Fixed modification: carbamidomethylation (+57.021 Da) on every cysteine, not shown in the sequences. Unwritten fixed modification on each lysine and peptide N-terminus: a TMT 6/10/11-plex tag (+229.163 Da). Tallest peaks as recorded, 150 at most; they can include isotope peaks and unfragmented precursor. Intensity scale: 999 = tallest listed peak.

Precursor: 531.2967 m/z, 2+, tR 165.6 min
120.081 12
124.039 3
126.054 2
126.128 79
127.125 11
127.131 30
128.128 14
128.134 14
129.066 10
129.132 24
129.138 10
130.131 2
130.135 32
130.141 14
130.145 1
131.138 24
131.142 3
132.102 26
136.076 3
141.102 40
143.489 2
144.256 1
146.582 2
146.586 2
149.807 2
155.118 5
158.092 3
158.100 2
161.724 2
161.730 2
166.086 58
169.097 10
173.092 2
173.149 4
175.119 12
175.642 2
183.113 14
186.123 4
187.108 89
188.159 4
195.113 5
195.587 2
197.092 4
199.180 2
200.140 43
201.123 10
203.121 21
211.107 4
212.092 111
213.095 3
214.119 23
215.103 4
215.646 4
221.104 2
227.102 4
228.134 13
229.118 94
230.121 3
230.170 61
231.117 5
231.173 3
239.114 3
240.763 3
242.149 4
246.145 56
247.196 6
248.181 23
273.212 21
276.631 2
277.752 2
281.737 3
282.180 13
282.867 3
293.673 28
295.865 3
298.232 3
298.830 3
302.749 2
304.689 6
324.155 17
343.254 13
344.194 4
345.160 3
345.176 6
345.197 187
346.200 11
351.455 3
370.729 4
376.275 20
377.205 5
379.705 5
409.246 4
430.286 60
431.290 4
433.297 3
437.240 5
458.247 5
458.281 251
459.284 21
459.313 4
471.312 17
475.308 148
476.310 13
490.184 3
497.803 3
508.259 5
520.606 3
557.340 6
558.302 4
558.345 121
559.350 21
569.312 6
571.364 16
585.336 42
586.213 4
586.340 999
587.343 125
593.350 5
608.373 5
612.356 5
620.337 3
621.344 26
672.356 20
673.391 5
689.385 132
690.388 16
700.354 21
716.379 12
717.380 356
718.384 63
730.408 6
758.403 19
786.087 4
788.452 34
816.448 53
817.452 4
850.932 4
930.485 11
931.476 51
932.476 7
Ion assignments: [(126.128, "reporter ion"), (127.125, "reporter ion"), (127.131, "reporter ion"), (128.128, "reporter ion"), (128.134, "reporter ion"), (129.132, "reporter ion"), (129.138, "reporter ion"), (130.131, "reporter ion"), (130.135, "reporter ion"), (130.141, "reporter ion"), (130.145, "reporter ion"), (131.138, "reporter ion"), (131.142, "reporter ion"), (132.102, "y1"), (186.123, "int VN-CO"), (203.121, "int MV-CO"), (214.119, "int VN"), (228.134, "y2-H2O"), (229.118, "y2-NH3"), (230.121, "y2-NH3 M+1"), (230.170, "intact tag"), (231.117, "int MV"), (231.173, "intact tag M+1"), (242.149, "int LQ"), (246.145, "y2"), (345.160, "int MVN"), (345.197, "b1"), (346.200, "b1 M+1"), (430.286, "a2"), (431.290, "a2 M+1"), (458.281, "b2"), (459.284, "b2 M+1"), (558.345, "a3"), (559.350, "a3 M+1"), (569.312, "b3-NH3"), (586.340, "b3"), (587.343, "b3 M+1"), (689.385, "a4"), (690.388, "a4 M+1"), (700.354, "b4-NH3"), (717.380, "b4"), (718.384, "b4 M+1"), (788.452, "a5"), (816.448, "b5"), (817.452, "b5 M+1"), (930.485, "b6")]
Putative peptide: DLQMVNI (99%)
Chemical formula: C43[13C]4H81N10[15N]O14S | Calculated monoisotopic mass: 1060.5790 Da | Mass error: -0.1 ppm | Matched intensity: 73% | Bonds covered: 6 of 6 | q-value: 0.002 | Termini: one end was not made by the enzyme | Residues whose order the peaks leave open: none

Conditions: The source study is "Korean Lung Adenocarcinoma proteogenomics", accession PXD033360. Origin (species): Homo sapiens. Recorded for this sample: material: lung tissue; clinical group: never-smoker lung adenocarcinoma without EGFR or ALK alteration; extract: tryptic peptides, high-pH reversed-phase fraction, global proteome; fraction: 13. The digestion used trypsin. Fragmentation: HCD; instrument: Q Exactive.